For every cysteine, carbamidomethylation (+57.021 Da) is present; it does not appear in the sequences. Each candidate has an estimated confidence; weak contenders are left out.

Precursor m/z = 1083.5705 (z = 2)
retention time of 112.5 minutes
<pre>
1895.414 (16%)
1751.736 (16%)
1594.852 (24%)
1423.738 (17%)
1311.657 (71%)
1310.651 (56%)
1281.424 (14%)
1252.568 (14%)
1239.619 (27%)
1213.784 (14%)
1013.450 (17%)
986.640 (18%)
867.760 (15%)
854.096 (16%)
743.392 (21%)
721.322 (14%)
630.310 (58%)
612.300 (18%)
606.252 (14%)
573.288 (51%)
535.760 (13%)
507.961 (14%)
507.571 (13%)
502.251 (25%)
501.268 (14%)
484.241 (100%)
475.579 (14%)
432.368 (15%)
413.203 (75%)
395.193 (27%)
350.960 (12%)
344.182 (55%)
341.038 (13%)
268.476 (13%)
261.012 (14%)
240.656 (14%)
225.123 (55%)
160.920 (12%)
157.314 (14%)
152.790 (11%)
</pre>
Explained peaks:
| m/z | ion |
|---|---|
| 1013.450 | y8 |
| 1239.619 | y10 |
| 1310.651 | y11 |
| 1423.738 | y12 |
| 344.182 | b3 |
| 502.251 | b5 |
| 573.288 | b6 |
| 630.310 | b7 |
| 743.392 | b8 |
| 225.123 | b2-18 |
| 413.203 | b4-18 |
| 484.241 | b5-18 |
| 612.300 | b7-18 |
| 1311.657 | y11 13C |
Proposed peptides:
- (ac)-SLTSAAGLLALLDEHEQDLK (highly likely)
Mods: acetylation on the N-terminus | Formula: C94H156N24O34 | Calculated mass: 2165.1216 Da | Error: +2.2 ppm | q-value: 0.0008 | Precursor neutral mass: 2165.126 Da | Order not fixed by the main ion series: S1-T3, S4-A5, D13-K20

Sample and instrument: enzyme=trypsin. The mass spectrometer used for acquisition was Q Exactive.